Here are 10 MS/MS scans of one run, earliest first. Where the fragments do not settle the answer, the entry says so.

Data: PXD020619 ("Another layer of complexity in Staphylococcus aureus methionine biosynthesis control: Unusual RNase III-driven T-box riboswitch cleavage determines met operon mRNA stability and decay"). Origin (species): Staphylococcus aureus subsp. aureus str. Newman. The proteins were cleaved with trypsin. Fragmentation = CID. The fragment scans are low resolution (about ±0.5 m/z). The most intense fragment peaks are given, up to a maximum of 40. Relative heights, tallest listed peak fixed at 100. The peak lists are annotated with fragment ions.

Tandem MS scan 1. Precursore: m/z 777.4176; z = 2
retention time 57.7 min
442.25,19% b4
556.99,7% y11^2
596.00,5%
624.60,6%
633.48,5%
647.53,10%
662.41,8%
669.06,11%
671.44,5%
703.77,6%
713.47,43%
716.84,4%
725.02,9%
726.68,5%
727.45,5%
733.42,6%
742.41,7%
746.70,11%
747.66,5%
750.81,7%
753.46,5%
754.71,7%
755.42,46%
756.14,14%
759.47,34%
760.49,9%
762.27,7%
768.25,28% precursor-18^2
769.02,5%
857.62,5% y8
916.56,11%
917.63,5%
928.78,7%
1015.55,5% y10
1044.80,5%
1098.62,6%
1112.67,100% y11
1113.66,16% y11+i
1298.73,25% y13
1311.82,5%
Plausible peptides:
1) (+26)-TKGEPGTGNIVEAVR (0.85)
2) another sequence or form (0.15)
Mods: an acetaldehyde adduct on the N-terminus
Error: -0.2 ppm
Explained intensity: 39%
Protein match: Pyridoxal 5'-phosphate synthase subunit PdxS (pdxS, A6QEH1)
Organism: Staphylococcus aureus
Precursor neutral mass: 1552.821 Da

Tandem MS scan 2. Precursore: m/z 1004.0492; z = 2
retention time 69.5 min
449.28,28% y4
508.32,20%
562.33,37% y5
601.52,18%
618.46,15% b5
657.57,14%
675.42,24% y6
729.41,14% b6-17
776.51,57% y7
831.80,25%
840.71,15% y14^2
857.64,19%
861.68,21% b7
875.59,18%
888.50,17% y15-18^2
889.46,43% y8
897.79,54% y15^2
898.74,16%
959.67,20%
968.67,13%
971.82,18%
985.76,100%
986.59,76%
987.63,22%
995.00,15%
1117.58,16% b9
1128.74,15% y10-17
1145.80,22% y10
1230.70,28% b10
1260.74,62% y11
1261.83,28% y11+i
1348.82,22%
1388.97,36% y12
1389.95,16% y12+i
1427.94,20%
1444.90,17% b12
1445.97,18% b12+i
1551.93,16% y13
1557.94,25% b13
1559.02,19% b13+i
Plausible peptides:
1) VLNQYKDQQITILTNSK selected as M+1 (0.99)
Mods: none
Explained intensity: 60%
Protein match: Staphopain A (sspP, P65825)
Organism: Staphylococcus aureus
Precursor neutral mass: 2006.084 Da (M+1 peak)

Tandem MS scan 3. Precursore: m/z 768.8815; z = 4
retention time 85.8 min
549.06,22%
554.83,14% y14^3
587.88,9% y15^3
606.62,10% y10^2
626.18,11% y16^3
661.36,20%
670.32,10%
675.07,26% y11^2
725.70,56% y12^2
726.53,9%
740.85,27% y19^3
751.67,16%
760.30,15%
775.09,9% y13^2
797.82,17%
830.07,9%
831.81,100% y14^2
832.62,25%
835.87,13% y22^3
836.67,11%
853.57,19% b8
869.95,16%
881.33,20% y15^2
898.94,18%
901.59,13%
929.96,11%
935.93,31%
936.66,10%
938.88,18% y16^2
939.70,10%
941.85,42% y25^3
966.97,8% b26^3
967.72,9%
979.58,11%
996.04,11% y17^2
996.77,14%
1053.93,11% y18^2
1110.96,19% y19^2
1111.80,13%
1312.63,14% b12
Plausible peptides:
1) HIESTN(deam)GINDDDVIVTHDAVRPFLTHR (0.55)
2) HIESTNGIN(deam)DDDVIVTHDAVRPFLTHR (0.10)
3) another sequence or form (0.35)
Too few site-determining ions to place the modification firmly.
Precursor neutral mass: 3071.497 Da

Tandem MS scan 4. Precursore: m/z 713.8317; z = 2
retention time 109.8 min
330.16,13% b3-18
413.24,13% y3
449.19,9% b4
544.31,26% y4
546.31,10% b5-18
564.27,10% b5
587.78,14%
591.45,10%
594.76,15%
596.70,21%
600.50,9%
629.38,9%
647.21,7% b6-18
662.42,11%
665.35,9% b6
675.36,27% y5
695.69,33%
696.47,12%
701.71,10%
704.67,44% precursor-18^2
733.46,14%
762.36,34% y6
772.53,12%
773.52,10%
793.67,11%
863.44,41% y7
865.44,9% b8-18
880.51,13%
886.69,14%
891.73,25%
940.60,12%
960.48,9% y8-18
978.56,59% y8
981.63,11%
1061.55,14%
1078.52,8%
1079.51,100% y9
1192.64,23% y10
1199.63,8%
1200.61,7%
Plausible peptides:
1) FSITDTSMMLDR(+10) (0.99)
Mods: a heavy SILAC label on R12
Error: -1.3 ppm
Explained intensity: 59%
Precursor neutral mass: 1425.649 Da

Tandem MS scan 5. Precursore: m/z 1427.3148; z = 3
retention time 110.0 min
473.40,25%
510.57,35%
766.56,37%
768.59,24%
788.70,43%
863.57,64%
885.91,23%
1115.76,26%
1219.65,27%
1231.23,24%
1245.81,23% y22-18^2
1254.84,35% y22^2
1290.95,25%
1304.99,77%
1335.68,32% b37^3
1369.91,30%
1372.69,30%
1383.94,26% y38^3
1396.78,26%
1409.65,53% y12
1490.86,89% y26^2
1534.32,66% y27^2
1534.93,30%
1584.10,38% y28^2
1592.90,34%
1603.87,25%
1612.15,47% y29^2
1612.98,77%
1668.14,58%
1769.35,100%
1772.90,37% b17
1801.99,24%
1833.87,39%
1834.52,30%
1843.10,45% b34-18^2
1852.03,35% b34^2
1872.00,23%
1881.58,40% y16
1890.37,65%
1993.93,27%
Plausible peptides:
1) MADAILEGQQGVSDEEVAAEQNIDLDEKEKSEETEATEE (0.25)
2) MADAILEGQQGVSNEEVAAEQN(deam)IDLDEKEKSEETEATEE (0.20)
3) MADAILEGQQGVSNEEVAAEQ(deam)NIDLDEKEKSEETEATEE (0.05)
4) another sequence or form (0.50)
Precursor neutral mass: 4278.923 Da

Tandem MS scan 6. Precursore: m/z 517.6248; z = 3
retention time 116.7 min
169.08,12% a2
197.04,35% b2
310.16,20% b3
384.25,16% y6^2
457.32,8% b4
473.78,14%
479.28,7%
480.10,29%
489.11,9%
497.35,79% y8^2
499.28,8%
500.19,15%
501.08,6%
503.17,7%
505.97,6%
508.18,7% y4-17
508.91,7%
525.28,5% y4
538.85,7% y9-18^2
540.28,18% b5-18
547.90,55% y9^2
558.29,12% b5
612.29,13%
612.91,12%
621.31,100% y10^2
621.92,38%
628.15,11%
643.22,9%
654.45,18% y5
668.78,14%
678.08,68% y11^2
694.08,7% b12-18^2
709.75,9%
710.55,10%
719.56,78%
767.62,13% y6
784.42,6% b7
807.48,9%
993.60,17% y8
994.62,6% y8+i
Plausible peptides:
1) (+26)-LGIFTPELEQLHK (0.65)
2) another sequence or form (0.35)
Precursor neutral mass: 1549.853 Da

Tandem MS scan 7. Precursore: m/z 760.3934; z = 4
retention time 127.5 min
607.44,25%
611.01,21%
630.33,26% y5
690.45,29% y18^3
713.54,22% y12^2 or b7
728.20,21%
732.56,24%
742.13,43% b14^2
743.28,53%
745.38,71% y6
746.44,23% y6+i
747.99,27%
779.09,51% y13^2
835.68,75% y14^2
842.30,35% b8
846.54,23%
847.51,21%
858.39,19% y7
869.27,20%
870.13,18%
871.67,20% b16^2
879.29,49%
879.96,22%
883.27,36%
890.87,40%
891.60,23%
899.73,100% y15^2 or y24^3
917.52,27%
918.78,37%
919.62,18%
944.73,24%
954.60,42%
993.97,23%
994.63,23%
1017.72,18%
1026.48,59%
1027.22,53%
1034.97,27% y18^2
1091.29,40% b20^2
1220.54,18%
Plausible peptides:
1) VDKGLAEEQN(deam)GVQLMKPIDNLDNLLDR (0.90)
2) VDKGLAEEQNGVQ(deam)LMKPIDNLDNLLDR (0.05)
Too few site-determining ions to place the modification firmly.
Mods: deamidation on N10
Error: +1.8 ppm
Explained intensity: 43%
Protein match: Fructose-bisphosphate aldolase class 1 (fda, A6QK93)
Organism: Staphylococcus aureus
Precursor neutral mass: 3037.544 Da

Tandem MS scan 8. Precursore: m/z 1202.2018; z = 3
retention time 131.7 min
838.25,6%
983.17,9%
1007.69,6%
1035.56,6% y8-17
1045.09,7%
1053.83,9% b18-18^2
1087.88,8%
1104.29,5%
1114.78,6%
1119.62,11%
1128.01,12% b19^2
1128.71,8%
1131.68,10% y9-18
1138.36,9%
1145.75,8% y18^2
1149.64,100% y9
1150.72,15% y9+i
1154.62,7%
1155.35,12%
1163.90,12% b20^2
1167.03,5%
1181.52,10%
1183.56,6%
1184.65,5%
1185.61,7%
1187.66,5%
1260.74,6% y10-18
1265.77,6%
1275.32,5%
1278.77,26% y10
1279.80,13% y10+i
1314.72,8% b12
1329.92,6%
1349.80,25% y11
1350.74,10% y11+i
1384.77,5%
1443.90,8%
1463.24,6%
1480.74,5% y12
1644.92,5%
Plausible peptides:
1) GSLDLENKETNIQEYEEMMAEPNFWDNQTK selected as M+1 (0.55)
2) another sequence or form (0.45)
Precursor neutral mass: 3603.584 Da (M+1 peak)

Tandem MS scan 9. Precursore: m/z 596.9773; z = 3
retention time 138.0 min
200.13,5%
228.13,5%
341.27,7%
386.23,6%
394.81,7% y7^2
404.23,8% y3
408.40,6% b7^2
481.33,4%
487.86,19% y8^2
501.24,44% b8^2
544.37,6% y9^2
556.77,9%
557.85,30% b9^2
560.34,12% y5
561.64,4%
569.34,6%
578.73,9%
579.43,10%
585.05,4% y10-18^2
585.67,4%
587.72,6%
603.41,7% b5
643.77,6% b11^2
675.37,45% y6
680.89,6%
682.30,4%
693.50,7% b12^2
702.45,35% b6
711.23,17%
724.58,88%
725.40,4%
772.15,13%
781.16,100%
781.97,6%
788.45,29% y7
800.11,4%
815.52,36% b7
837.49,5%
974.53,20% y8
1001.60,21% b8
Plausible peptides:
1) (+26)-LGYDQVLWLDGVEQK (0.75)
2) another sequence or form (0.25)
Precursor neutral mass: 1787.910 Da

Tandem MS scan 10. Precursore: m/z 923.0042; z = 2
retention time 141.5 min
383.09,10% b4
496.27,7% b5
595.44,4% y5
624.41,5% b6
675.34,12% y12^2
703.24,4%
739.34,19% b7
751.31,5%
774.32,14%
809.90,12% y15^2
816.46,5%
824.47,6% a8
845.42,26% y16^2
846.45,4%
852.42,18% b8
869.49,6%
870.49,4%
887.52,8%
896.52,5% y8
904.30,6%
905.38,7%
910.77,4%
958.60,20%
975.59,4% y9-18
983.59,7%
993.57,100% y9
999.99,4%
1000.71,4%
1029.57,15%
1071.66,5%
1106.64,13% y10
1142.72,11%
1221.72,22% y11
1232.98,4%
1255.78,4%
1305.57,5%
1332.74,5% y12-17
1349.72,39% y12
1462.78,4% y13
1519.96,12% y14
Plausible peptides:
1) (+26)-EAVGIQDLPSTLYTALK (0.85)
2) another sequence or form (0.15)
Mods: an acetaldehyde adduct on the N-terminus
Error: +0.4 ppm
Explained intensity: 69%
Precursor neutral mass: 1843.994 Da